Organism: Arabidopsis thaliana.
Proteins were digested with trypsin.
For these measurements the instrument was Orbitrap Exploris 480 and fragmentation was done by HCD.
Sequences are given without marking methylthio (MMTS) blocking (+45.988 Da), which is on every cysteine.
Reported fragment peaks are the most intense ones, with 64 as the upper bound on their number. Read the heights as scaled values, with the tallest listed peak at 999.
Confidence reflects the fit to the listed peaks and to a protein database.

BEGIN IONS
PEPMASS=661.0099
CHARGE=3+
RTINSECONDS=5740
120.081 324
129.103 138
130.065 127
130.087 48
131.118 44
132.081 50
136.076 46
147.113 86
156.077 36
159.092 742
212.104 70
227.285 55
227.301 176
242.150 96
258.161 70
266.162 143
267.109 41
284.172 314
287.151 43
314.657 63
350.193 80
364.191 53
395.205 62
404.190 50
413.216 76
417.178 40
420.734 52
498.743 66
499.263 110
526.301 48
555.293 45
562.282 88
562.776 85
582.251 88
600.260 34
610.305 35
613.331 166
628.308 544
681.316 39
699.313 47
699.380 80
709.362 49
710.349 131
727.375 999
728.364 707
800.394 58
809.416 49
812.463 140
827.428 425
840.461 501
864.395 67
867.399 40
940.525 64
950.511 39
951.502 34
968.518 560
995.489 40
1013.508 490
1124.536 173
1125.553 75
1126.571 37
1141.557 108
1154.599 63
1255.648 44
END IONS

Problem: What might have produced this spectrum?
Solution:
1. QRVDEVLQWVDSLEHK (confidence 99%)

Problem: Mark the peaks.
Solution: 147.113 (y_1); 284.172 (y_2); 413.216 (y_3); 526.301 (y_4); 613.331 (y_5); 728.364 (y_6); 827.428 (y_7); 1013.508 (y_8); 1141.557 (y_9); 499.263 (b_4); 628.308 (b_5); 314.657 (b_5++); 727.375 (b_6); 364.191 (b_6++); 840.461 (b_7); 420.734 (b_7++); 968.518 (b_8); 1154.599 (b_9); 129.103 (y_1-H2O); 130.087 (y_1-NH3); 266.162 (y_2-H2O); 395.205 (y_3-H2O); 809.416 (y_7-H2O); 995.489 (y_8-H2O); 498.743 (y_8-NH3++); 1124.536 (y_9-NH3); 562.282 (y_9-H2O++); 562.776 (y_9-NH3++); 709.362 (b_6-H2O); 710.349 (b_6-NH3); 950.511 (b_8-H2O); 699.380 (a_6); 812.463 (a_7); 940.525 (a_8); 242.150 (internal-LQ); 267.109 (internal-EH); 159.092 (imm(W))

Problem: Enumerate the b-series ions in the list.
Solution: b4, b5, b6, b7, b8 and b9.

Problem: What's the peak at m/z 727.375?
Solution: The peak at m/z 727.375 is assigned to b_6, which represents the first 6 residues (QRVDEV), charge 1+.

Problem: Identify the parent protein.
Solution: Transcription factor GTE6 (GTE6, Q9FT54), residues 26 to 41; number of other genes with the same peptide: 1.